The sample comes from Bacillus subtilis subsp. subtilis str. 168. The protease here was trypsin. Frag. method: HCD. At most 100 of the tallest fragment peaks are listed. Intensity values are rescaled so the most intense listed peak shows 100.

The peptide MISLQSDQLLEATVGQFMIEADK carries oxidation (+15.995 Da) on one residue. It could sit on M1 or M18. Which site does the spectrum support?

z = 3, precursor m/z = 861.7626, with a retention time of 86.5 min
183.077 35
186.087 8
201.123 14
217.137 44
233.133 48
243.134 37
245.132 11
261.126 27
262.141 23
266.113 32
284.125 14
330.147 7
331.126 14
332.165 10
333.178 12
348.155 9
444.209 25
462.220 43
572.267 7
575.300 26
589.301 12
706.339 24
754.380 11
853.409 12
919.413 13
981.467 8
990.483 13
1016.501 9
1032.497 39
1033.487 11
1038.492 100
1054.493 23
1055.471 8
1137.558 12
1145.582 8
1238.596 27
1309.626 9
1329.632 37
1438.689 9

Modification at M1 explains b2 at 261.126, b9 at 1032.497 and y9 at 1038.492; modification at M18 does not. The modified residue is M1: M(+15.99)ISLQSDQLLEATVGQFMIEADK.

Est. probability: 0.99
Peaks accounted for: 186.09: internal GQ; 201.12: internal IS; 217.14: internal MI-CO; 233.13: a2; 243.13: internal LE; 245.13: internal MI; 261.13: b2; 262.14: y2; 330.15: b3-H2O; 331.13: internal QSD; 333.18: y3; 348.16: b3; 444.21: y4-H2O; 462.22: y4; 572.27: b5-NH3; 575.30: y5; 589.30: b5; 706.34: y6; 853.41: y7; 919.41: b8; 981.47: y8; 1032.50: b9; 1038.49: y9; 1137.56: y10; 1145.58: b10; 1238.60: y11; 1309.63: y12; 1438.69: y13